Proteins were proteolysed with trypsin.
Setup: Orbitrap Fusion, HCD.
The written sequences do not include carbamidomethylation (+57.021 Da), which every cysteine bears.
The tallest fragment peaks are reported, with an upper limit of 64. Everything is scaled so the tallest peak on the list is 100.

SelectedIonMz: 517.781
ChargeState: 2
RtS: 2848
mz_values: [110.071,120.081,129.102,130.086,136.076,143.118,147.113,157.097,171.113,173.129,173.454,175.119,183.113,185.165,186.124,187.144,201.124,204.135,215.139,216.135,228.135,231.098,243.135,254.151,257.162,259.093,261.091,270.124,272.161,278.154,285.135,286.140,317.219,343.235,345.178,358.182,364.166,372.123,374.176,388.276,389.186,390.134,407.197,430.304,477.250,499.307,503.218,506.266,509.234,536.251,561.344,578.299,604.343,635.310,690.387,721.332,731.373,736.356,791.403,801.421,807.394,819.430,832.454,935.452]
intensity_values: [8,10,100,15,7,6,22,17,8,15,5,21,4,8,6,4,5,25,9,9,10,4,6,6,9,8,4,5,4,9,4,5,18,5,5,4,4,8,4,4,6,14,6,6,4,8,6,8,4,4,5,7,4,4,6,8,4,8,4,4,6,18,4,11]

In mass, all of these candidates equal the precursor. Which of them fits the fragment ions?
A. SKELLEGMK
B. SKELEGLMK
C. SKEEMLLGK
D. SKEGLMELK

C, peptide SKEEMLLGK. Matched b and y ions per candidate: 6 for A, 6 for B, 9 for C and 5 for D.

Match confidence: 0.99
Assignments: 147.113 = y1; 204.135 = y2; 317.219 = y3; 430.304 = y4; 561.344 = y5; 690.387 = y6; 819.430 = y7; 216.135 = b2; 345.178 = b3; 129.102 = y1-H2O; 130.086 = y1-NH3; 186.124 = y2-H2O; 801.421 = y7-H2O; 372.123 = int EEM-H2O; 374.176 = int EML; 390.134 = int EEM; 503.218 = int EEML
Apparently also in the isolation window: VGAATEVEMK (2+), giving 157.097 = b2; 228.135 = b3; 278.154 = y2; 407.197 = y3; 506.266 = y4; 635.310 = y5; 736.356 = y6; 807.394 = y7; 935.452 = y9